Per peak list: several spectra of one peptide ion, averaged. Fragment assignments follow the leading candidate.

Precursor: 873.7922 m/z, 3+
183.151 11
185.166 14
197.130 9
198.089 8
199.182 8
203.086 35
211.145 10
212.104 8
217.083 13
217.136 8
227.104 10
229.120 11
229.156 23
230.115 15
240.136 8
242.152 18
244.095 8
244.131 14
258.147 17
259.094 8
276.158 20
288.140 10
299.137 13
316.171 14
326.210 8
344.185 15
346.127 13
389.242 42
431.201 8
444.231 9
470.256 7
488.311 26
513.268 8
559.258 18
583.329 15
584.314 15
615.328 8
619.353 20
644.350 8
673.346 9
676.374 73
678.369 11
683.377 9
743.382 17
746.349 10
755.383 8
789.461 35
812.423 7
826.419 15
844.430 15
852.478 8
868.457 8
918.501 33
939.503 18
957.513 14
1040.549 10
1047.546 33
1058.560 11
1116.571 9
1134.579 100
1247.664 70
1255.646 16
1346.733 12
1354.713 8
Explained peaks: 203.09 b2; 217.08 int. SE; 229.12 int. DI; 242.15 int. LQ; 244.10 int. QD; 258.15 y2-H2O; 259.09 int. EE; 276.16 y2; 288.14 int. GMV; 316.17 b3; 346.13 int. SEE; 389.24 y3; 431.20 int. EIGM; 444.23 b4; 488.31 y4; 559.26 b5; 615.33 y11-H2O++; 619.35 y5; 676.37 y6; 743.38 b7; 789.46 y7; 826.42 b8-H2O; 844.43 b8; 918.50 y8; 939.50 b9-H2O; 957.51 b9; 1040.55 b10-H2O; 1047.55 y9; 1058.56 b10; 1116.57 y10-H2O; 1134.58 y10; 1247.66 y11; 1255.65 b13-H2O; 1346.73 y12; 1354.71 b14-H2O
ID: AMLQDIATLTGGTVISEEIGMVLEK
ID confidence: 0.99
Chemical formula: C113H195N27O39S2
Theoretical neutral mass: 2618.3547 Da

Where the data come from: Sample origin: Escherichia coli. The experiment used HCD for fragmentation.